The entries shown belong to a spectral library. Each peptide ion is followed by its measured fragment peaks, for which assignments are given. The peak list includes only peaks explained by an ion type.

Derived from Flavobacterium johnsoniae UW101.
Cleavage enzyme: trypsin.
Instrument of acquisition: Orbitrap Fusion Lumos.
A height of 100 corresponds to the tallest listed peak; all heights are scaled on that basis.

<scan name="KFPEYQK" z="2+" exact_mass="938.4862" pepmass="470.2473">
<mz_values>101.070 101.106 120.080 129.101 130.085 136.075 147.112 199.106 227.101 245.127 257.159 258.143 258.159 259.143 275.169 292.128 293.112 332.667 374.168 390.163 421.207 438.232 518.221 567.273 647.302 664.326 793.380 811.392</mz_values>
<intensity_values>3 3 8 100 6 13 11 3 12 2 4 7 8 4 7 7 2 8 2 11 2 19 9 6 3 60 4 11</intensity_values>
<annotation>"Q immonium" "a1" "F immonium" "y1-H2O" "y1-NH3" "Y immonium" "y1" "PE-CO internal" "PE internal" "FP internal" "y2-H2O" "y2-NH3" "b2-H2O" "b2-NH3" "y2" "YQ internal" "EY internal" "y5^2" "FPE internal" "PEY internal" "y3-NH3" "y3" "PEYQ internal" "y4" "y5-NH3" "y5" "b6" "y6"</annotation>
</scan>
Certainty: 0.99

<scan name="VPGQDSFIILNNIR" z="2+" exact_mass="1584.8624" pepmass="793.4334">
<mz_values>155.080 169.132 175.118 197.127 271.175 283.139 288.201 342.175 350.133 385.217 398.165 402.243 463.217 485.196 497.233 499.260 516.286 612.342 629.369 632.265 735.386 742.452 743.899 855.535 1002.602 1089.633 1187.638 1204.658 1315.694 1332.715 1372.714 1389.737 1486.790</mz_values>
<intensity_values>17 24 22 12 11 48 7 8 9 8 58 10 6 8 8 7 26 6 63 10 6 100 12 81 61 97 7 75 7 15 16 81 11</intensity_values>
<annotation>"PG internal" "a2" "y1" "b2" "y2-NH3" "PGQ internal" "y2" "LNN internal" "DSF internal" "y3-NH3" "PGQD internal" "y3" "DSFI internal" "PGQDS internal" "b5" "y4-NH3" "y4" "y5-NH3" "y5" "PGQDSF internal" "y13-NH3^2" "y6" "y13^2" "y7" "y8" "y9" "y10-NH3" "y10" "y11-NH3" "y11" "y12-NH3" "y12" "y13"</annotation>
</scan>
Certainty: 0.99

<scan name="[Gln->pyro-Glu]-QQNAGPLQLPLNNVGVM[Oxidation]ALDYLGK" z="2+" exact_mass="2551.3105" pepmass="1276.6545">
<mz_values>183.148 204.133 211.143 268.164 317.217 325.187 339.201 354.139 396.223 425.176 439.227 452.285 464.186 465.171 480.281 482.197 538.295 562.222 579.249 595.308 664.337 692.333 708.392 779.428 803.361 862.458 926.458 933.474 1018.548 1082.549 1295.661 1555.837 1619.833</mz_values>
<intensity_values>30 26 16 19 15 12 80 54 32 74 12 11 9 26 23 100 26 14 24 25 13 22 15 14 11 16 15 30 30 29 9 40 30</intensity_values>
<annotation>"PL-CO internal" "y2" "PL internal" "GPL internal" "y3" "PLN internal" "PLQ internal" "b3" "GPLQ internal" "b4" "PLNN internal" "PLQL internal" "b5-H2O" "b5-NH3" "y4" "b5" "PLNNV internal" "b6-NH3" "b6" "y5" "a7" "b7" "y6" "y7" "b8-NH3" "y8-CH4SO" "y8" "b9" "y10-CH4SO" "y10" "y12" "y15-CH4SO" "y15"</annotation>
</scan>
Certainty: 0.99

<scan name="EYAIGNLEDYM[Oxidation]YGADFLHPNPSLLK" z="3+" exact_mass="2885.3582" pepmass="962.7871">
<mz_values>157.133 172.071 185.128 212.102 260.196 265.117 275.101 285.155 293.112 298.175 311.104 346.138 364.149 426.131 459.222 509.269 557.363 622.353 671.403 768.457 786.409 859.932 887.504 905.515 1018.598 1165.665 1280.687 1351.725 1408.747 1571.811 1654.841</mz_values>
<intensity_values>15 14 7 10 10 83 26 20 52 10 7 29 41 10 7 7 36 8 8 100 7 8 7 35 13 16 18 9 36 23 7</intensity_values>
<annotation>"AI-CO internal" "GN internal" "AI internal" "PN internal" "y2" "a2" "b2-H2O" "IGN internal" "b2" "PSL internal" "YM[Oxidation] internal" "b3-H2O" "b3" "DYM[Oxidation] internal" "b4-H2O" "PNPSL internal" "y5" "PNPSLL internal" "y6" "y7" "y14^2" "y15^2" "y8-H2O" "y8" "y9" "y10" "y11" "y12" "y13" "y14" "y15-CH4SO"</annotation>
</scan>
Certainty: 0.99

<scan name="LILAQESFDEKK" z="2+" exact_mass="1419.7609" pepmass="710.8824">
<mz_values>129.101 147.112 157.133 185.127 199.179 200.102 227.174 258.107 275.206 298.211 313.185 340.258 350.133 386.237 404.248 479.174 496.735 497.228 519.274 597.799 666.341 753.372 864.399 882.413 992.459 993.447 1010.470 1081.506 1176.575 1194.589</mz_values>
<intensity_values>15 6 8 9 100 7 67 4 12 5 7 17 6 9 10 7 5 7 11 6 10 23 7 23 7 22 14 39 5 40</intensity_values>
<annotation>"y1-H2O" "y1" "LA-CO internal" "LA internal" "a2" "AQ internal" "b2" "QE internal" "y2" "ILA internal" "LAQ internal" "b3" "SFD internal" "y3-H2O" "y3" "ESFD internal" "y8-H2O^2" "y8-NH3^2" "y4" "y10^2" "y5" "y6" "y7-H2O" "y7" "y8-H2O" "y8-NH3" "y8" "y9" "y10-H2O" "y10"</annotation>
</scan>
Certainty: 0.99